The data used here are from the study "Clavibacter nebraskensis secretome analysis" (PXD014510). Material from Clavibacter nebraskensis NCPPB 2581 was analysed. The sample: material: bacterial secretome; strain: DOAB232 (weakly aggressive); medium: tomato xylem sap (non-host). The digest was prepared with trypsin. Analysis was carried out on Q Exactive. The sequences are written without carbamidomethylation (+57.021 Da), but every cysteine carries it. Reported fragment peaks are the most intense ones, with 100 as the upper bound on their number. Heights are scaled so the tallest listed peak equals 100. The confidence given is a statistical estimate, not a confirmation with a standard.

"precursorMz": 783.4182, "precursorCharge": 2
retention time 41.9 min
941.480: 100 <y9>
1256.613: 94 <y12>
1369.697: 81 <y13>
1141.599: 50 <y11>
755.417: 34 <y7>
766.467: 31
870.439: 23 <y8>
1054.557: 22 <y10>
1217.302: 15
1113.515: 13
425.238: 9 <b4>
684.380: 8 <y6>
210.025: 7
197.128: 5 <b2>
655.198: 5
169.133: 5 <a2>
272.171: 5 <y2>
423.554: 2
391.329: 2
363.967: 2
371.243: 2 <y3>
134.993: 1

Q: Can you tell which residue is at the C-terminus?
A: R, arginine.

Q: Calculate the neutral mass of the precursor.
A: The value is 1564.822 Da, the product of (m/z − 1.00728) and 2.

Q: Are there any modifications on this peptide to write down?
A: No reportable modification.

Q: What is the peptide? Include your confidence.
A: PVLDSLADANAQVPR
How sure: confident, 99%
Lower-ranked matches: nothing close

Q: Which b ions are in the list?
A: b2 and b4.

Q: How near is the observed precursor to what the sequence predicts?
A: The expected m/z is 783.4177, making the error +0.6 ppm.